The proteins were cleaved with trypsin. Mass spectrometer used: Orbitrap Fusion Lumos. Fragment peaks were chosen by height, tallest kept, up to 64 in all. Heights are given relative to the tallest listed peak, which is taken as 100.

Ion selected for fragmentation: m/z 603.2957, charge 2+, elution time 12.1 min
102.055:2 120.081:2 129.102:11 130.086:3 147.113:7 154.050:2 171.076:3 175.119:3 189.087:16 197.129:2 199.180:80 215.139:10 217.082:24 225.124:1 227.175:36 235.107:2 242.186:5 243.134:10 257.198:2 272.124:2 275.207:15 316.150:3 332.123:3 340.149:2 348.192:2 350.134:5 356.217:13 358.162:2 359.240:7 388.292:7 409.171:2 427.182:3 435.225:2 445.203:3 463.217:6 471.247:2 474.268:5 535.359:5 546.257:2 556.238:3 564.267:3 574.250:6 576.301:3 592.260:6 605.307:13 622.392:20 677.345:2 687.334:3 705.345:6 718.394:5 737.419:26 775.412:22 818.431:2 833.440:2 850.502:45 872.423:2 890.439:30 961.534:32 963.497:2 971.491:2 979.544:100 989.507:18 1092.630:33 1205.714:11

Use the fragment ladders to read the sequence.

The precursor appears at m/z 603.2957 with charge 2+; its neutral mass is 1204.577 Da.

The y-ion series, read from the C-terminus, with a start of 19.018 (water plus a proton):
y1 175.119: +156.101 = R
y3 359.240: +184.121 = a gap consistent with A + L/I
y4 474.268: +115.028 = D
y5 605.307: +131.039 = M
y6 718.394: +113.087 = L/I
y7 775.412: +57.018 = G
y8 890.439: +115.027 = D
y9 989.507: +99.068 = V
MH+ - last y ion: 216.08 = a gap consistent with D + T, or E + S

From a start of one proton (1.007), the b ions read from the N-terminal end:
b2 217.082: +216.075 = a gap consistent with D + T, or E + S
b3 316.150: +99.068 = V

Result: {216.075}VDGLMD{184.121}R, incomplete where a mass is shown. Mass does not tell L from I, so L stands for either.

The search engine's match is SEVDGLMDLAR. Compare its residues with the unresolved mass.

216.075 Da is SE, whose residues add up to 216.075.
184.121 Da is LA, whose residues add up to 184.121.
The whole peptide comes to 1204.576 Da, against 1204.577 measured.

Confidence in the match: 0.99
Annotation:
175.119  y1
359.240  y3
474.268  y4
605.307  y5
718.394  y6
775.412  y7
890.439  y8
989.507  y9
217.082  b2
316.150  b3
872.423  y8-H2O
971.491  y9-H2O
189.087  a2
272.124  int. VDG
102.055  imm(E)